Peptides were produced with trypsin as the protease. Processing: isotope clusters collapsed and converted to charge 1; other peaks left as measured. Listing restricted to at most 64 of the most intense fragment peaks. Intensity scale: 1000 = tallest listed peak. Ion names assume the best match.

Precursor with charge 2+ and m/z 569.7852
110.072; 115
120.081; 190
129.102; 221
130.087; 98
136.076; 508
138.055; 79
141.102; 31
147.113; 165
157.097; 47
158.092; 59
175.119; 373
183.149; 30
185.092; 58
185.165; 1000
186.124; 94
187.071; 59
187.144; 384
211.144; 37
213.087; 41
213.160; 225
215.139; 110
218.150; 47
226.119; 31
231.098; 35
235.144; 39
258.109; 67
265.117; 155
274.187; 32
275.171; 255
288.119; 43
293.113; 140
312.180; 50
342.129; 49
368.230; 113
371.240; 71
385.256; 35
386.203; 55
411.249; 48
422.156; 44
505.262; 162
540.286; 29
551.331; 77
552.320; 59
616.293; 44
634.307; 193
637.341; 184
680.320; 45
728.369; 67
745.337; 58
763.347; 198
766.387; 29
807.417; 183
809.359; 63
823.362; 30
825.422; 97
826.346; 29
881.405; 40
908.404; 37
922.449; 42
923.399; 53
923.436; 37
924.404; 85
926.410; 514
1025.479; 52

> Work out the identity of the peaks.
y1-H2O (129.10) | y1-NH3 (130.09) | imm Y (136.08) | y1 (147.11) | a2 (185.17) | internal EG (187.07) | internal ET-H2O (213.09) | b2 (213.16) | y2 (218.15) | internal ET (231.10) | internal EGA (258.11) | internal YE-CO (265.12) | y3 (275.17) | internal TEG (288.12) | internal YE (293.11) | y4-H2O (386.20) | internal YEE (422.16) | b4 (505.26) | b5-H2O (616.29) | b5 (634.31) | y7-H2O (745.34) | y7 (763.35) | y8-H2O (908.40) | y8 (926.41) | y9 (1025.48)

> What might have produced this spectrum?
LVYEETEGAK [very strong]

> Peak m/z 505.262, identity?
m/z 505.262 is b4: the first 4 residues (LVYE), charge 1+.

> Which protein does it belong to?
Chromatin assembly factor 1 subunit B (LOC118264969, A0A9R0CYH8, Spodoptera frugiperda), residues 496 to 505 (other genes whose proteins hold it: 1).

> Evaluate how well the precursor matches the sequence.
The theoretical m/z is 569.7850, which gives an error of +0.4 ppm.

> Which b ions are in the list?
b2, b4 and b5.